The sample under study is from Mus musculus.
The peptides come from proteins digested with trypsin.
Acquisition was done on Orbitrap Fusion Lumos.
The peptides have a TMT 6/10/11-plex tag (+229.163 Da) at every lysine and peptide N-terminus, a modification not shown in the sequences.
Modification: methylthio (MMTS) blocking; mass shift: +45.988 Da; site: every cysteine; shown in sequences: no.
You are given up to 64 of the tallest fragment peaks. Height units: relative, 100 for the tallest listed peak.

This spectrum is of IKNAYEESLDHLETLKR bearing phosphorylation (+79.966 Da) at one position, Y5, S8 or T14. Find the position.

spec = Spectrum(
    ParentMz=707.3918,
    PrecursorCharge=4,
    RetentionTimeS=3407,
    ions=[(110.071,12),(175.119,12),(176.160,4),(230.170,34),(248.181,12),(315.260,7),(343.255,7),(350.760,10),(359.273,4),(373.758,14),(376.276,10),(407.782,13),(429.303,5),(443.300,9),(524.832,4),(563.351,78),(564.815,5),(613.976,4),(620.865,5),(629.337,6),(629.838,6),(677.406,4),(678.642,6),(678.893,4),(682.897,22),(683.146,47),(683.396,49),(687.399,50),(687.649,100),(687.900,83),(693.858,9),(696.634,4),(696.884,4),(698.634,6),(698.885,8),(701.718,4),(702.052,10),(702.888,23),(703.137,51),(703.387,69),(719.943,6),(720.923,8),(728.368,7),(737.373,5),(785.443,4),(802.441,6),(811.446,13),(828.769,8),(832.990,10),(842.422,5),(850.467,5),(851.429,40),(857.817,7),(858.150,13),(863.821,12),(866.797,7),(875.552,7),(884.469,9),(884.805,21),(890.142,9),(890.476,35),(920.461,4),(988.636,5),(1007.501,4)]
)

b6++ at 629.337, b7++ at 693.858 and y10++ at 720.923 can be explained by Y5 but not by S8. Y5 fits y4++ at 373.758, y7++ at 563.351 and b10++ at 851.429; the alternative, T14, fails to. Modified at Y5: IKNAY[Phospho]EESLDHLETLKR.

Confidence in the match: almost certain
Peak annotations:
- y1, 175.119
- y4++, 373.758
- y5, 875.552
- y6, 988.636
- y7++, 563.351
- y8++, 620.865
- y9++, 677.406
- y10++, 720.923
- y11++, 785.443
- y16+++, 828.769
- b1, 343.255
- b2++, 350.760
- b3++, 407.782
- b4++, 443.300
- b5++, 564.815
- b6++, 629.337
- b7++, 693.858
- b8++, 737.373
- b10++, 851.429
- b8-H2O++, 728.368
- b10-H2O++, 842.422
- a1, 315.260
- parent-H3PO4++++, 682.897
- parent-H2O++++, 702.888
- parent-NH3++++, 703.137
- imm. H, 110.071
- cleaved tag, 230.170
- b6++ iso1, 629.838
- parent-H3PO4++++ iso1, 683.146
- parent-H3PO4++++ iso2, 683.396
- parent-NH3++++ iso1, 703.387